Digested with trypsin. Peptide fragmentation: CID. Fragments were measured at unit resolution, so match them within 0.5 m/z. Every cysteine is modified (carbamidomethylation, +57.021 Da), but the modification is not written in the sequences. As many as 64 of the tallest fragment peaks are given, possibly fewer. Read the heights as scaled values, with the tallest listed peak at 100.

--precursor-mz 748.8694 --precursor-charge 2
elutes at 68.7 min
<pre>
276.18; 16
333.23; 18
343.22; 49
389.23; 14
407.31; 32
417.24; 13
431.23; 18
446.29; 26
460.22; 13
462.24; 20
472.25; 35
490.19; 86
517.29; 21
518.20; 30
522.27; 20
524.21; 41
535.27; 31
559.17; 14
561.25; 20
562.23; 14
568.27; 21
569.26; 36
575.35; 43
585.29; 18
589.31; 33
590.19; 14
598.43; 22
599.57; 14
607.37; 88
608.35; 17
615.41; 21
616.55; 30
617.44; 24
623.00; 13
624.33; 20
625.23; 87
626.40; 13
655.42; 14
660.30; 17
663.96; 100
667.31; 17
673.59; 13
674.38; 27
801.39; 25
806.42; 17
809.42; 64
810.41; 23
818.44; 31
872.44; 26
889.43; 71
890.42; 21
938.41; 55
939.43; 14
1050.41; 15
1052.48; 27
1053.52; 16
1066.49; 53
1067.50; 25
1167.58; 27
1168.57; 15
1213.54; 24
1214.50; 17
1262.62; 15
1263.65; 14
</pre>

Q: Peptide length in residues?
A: The peptide has 13 residues.

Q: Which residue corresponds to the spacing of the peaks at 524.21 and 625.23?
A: Between the peaks lies a gap of 101.02, matching threonine (T), for which the residue mass is 101.05.

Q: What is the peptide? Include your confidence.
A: VAIM(+15.99)QEALTTM(+15.99)EK
Reliability: confident
Close rivals: none

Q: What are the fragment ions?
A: 276.18 = y2 | 524.21 = y4 | 625.23 = y5 | 809.42 = y7 | 938.41 = y8 | 1066.49 = y9 | 1213.54 = y10 | 607.37 = y10++ | 663.96 = y11++ | 431.23 = b4 | 559.17 = b5 | 872.44 = b8 | 660.30 = a6 | 626.40 = y5 iso1 | 810.41 = y7 iso1 | 939.43 = y8 iso1 | 1067.50 = y9 iso1 | 1214.50 = y10 iso1